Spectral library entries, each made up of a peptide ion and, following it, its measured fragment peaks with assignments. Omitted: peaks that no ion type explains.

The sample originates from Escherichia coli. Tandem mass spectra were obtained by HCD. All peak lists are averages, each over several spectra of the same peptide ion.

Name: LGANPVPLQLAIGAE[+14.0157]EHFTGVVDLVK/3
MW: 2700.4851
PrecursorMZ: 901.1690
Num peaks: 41
186.087 10 internal-AN
211.144 20 internal-PL
212.103 8 internal-NP
243.109 18 internal-GAN
246.182 9 y2
310.211 8 internal-VPL
311.172 35 internal-NPV
339.164 8 b4-17
339.204 52 internal-PLQ
356.193 42 b4
359.265 13 y3
408.223 11 internal-NPVP
436.217 30 b5-17
452.286 20 internal-PLQL
453.243 16 b5
474.290 10 y4
523.325 40 internal-PLQLA
535.287 33 b6-17
552.315 19 b6
573.363 7 y5
636.406 15 internal-PLQLAI
814.430 8 y15^2+
830.478 16 y8
906.495 11 y17^2+
962.010 8 y18-17^2+
970.513 12 y18^2+
971.027 8 y18^2+ isotope
977.556 15 y9
1066.580 8 y20-18^2+
1075.600 100 y20^2+
1114.622 12 y10
1115.612 8 y10 isotope
1173.656 27 y22^2+
1243.647 9 y11
1386.708 11 y12
1457.753 13 y13
1514.780 38 y14
1627.873 20 y15
1628.851 16 y15 isotope
1698.899 15 y16
1699.879 15 y16 isotope
ID confidence: 85%
Next best: LGANPVPLQLAIGAEE[+14.0157]HFTGVVDLVK - 15%